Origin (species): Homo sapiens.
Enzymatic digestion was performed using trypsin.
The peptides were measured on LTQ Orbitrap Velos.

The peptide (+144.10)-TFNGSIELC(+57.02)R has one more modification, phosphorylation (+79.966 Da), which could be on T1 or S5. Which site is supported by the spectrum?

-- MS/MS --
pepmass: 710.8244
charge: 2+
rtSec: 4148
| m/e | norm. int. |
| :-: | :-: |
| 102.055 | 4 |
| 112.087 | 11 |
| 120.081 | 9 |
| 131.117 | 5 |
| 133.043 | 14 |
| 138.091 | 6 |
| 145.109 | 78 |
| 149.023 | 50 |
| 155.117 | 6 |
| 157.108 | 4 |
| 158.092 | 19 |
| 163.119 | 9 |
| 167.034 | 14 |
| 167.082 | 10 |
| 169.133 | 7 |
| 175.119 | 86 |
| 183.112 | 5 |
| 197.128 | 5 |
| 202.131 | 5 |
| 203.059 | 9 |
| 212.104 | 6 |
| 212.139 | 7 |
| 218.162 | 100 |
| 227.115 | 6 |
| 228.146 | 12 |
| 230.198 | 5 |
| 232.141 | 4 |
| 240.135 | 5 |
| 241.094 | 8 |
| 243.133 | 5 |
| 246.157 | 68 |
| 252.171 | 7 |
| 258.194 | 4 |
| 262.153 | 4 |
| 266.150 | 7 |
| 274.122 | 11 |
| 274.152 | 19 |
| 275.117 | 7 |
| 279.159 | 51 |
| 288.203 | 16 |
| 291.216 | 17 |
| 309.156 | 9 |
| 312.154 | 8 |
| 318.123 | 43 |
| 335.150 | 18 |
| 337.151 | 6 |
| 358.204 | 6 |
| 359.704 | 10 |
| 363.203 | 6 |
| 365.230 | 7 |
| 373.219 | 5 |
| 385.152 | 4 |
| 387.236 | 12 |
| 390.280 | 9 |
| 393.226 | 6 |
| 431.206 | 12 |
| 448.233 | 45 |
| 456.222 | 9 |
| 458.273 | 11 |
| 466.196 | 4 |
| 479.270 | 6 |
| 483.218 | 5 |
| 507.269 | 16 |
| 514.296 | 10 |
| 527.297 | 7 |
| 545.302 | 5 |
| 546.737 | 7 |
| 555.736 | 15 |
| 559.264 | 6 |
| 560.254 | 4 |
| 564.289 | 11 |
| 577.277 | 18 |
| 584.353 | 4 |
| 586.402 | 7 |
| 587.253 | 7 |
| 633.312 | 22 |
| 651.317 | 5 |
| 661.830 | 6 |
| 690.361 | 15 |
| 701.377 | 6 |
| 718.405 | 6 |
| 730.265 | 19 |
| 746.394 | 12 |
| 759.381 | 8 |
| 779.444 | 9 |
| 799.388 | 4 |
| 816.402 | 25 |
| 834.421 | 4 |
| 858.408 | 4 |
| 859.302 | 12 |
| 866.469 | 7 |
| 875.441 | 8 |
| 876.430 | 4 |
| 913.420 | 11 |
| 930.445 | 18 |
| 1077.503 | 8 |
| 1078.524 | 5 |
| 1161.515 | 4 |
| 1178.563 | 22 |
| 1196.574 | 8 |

Agreement with b1 at 246.157, b3 at 507.269 and b4 at 564.289 is found for S5 but not for T1. The modification lies on S5, hence (+144.10)-TFNGS(+79.97)IELC(+57.02)R.

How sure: 99%
Assigned peaks: Imm-E = 102.055 | Imm-R-NH3 = 112.087 | Imm-F = 120.081 | Imm-C(cam) = 133.043 | whole tag = 145.109 | y1-H2O = 157.108 | y1-NH3 = 158.092 | y1 = 175.119 | a1 = 218.162 | IE internal = 243.133 | b1 = 246.157 | LC(+57.02) internal = 274.122 | y2-NH3 = 318.123 | y2 = 335.150 | a2 = 365.230 | b2 = 393.226 | y3-NH3 = 431.206 | y3 = 448.233 | a3 = 479.270 | b3 = 507.269 | y4-H2O = 559.264 | y4-NH3 = 560.254 | b4 = 564.289 | y4 = 577.277 | b5-H3PO4 = 633.312 | prec-H3PO4++ = 661.830 | y5 = 690.361 | b6-H3PO4 = 746.394 | y6-H3PO4 = 759.381 | y7-H3PO4 = 816.402 | b7-H3PO4 = 875.441 | b7-H3PO4 M+1 = 876.430 | y8-H3PO4 = 930.445